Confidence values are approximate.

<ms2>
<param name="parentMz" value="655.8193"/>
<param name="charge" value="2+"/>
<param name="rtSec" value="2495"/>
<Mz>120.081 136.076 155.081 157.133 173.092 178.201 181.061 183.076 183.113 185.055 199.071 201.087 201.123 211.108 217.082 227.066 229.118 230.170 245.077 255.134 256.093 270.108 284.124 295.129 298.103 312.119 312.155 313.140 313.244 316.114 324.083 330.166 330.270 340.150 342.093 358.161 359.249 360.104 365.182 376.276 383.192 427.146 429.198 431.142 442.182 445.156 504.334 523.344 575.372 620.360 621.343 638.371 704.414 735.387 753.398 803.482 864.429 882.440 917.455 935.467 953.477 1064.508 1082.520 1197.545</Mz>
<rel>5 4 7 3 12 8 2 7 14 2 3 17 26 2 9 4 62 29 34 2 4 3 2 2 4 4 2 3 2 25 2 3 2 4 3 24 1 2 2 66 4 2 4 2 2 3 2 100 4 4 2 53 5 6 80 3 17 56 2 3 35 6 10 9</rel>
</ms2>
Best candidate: LDEAEDDFK[TMT6plex], 99%
Modified residues: a TMT 6/10/11-plex tag on K9 | Molecular formula: C54[13C]4H88N11[15N]O22 | Precursor error: -0.0 ppm | Matched intensity: 89% | Cleavages seen: 8 of 8 | Source protein: DnaJ homolog subfamily C member 3 (Dnajc3, Q91YW3) | Taxon: Mus musculus | Order not shown by the fragments: none
Interpreted peaks:
523.344	y2
753.398	y4
376.276	y1
229.118	b2
882.440	y5
638.371	y3
953.477	y6
245.077	int. DE
230.170	intact tag
201.123	a2
316.114	int. DEA
358.161	b3
864.429	y5-H2O
201.087	int. EA
173.092	int. EA-CO
1082.520	y7
1197.545	y8
217.082	int. DE-CO
183.076	int. EA-H2O
735.387	y4-H2O
1064.508	y7-H2O
120.081	Imm-F
298.103	int. DEA-H2O
620.360	y3-H2O
340.150	b3-H2O
429.198	b4
227.066	int. DE-H2O
935.467	y6-H2O
342.093	int. EDD-H2O
330.166	a3
445.156	int. DEAE
431.142	int. AEDD
360.104	int. EDD
211.108	b2-H2O
621.343	y3-NH3
359.249	y1-NH3

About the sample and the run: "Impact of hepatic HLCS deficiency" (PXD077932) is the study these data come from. Sample organism: Mus musculus. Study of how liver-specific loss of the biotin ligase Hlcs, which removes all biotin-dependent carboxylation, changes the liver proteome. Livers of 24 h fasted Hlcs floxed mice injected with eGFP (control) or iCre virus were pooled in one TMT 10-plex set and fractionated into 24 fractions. Recorded for this sample: run type: fraction series; material: liver; genotype: Hlcs floxed; time: 24 h fasted; tmt mix: eGFP-injected control and iCre-injected Hlcs liver knockout; fraction: 22. The digest was prepared with trypsin. The instrument was Orbitrap Fusion Lumos, and the fragmentation method was HCD.